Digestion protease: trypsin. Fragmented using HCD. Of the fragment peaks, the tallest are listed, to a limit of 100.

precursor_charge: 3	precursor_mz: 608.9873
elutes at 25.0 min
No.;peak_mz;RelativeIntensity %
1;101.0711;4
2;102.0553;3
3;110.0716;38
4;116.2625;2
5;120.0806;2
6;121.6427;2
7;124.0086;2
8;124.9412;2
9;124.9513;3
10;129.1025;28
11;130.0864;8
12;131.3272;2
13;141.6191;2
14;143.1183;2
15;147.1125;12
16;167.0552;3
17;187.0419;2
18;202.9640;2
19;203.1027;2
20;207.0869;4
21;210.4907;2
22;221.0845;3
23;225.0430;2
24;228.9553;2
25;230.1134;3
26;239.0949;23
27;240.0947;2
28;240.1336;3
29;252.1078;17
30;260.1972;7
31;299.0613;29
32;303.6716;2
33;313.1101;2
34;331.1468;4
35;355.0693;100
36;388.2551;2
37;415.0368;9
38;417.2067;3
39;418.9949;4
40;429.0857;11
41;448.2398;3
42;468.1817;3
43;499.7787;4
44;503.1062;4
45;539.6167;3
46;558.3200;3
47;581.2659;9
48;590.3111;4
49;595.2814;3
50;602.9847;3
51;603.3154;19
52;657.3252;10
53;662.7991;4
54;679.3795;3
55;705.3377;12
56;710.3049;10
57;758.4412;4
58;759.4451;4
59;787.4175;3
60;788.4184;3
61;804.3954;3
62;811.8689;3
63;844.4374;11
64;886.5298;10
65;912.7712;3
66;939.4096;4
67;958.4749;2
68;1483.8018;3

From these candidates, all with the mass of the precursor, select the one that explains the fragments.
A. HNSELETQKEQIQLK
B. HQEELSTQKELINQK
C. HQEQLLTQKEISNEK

Option A. Compare the matched b and y ions: 15 for A, 2 for B and 3 for C.

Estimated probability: 0.99
Assigned peaks:
H immonium: 110.0716
y1-H2O+: 129.1025
prec-NH3+++: 603.3154
b2+: 252.1078
y1+: 147.1125
y14++: 844.4374
b6+: 710.3049
y7+: 886.5298
b5+: 581.2659
y1-NH3+: 130.0864
y2+: 260.1972
y6+: 758.4412
b11++: 662.7991
Q immonium: 101.0711
b8+: 939.4096
b4+: 468.1817
y9++: 558.3200
E immonium: 102.0553
y13++: 787.4175
y11++: 679.3795
prec-H2O+++: 602.9847
y3+: 388.2551